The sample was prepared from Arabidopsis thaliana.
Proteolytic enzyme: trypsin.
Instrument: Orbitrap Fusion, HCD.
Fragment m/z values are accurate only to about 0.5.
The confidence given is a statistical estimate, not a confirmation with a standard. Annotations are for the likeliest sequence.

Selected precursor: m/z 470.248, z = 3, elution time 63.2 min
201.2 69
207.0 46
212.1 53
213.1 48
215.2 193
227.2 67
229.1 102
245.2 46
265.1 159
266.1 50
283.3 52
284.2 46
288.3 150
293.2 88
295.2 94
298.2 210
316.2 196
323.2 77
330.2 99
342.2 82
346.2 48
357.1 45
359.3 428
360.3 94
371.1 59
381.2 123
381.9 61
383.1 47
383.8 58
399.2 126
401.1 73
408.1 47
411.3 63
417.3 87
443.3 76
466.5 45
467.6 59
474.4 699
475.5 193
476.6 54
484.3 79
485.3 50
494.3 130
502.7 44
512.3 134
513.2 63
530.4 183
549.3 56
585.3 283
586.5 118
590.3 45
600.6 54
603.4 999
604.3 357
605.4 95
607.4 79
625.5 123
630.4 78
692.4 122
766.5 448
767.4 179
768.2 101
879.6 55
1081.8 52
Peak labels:
y2 +IR	288.3
y3 +A	359.3
y4 +D	474.4
y5 +E	603.4
y6 +Y	766.5
y6^2	383.8
y7 +L	879.6
b2 +LT	215.2
b4 +LD	443.3
b5 +S	530.4
y3-17	342.2
y5-18	585.3
b5-18	512.3
y3+i	360.3
y4+i	475.5
y5-18+i	586.5
y5+i	604.3
y6+i	767.4
Best hit: LTLDSLYEDAIR
Probability: 99%
PTMs: none | Matched intensity: 57% | Bond coverage: 8 of 11 | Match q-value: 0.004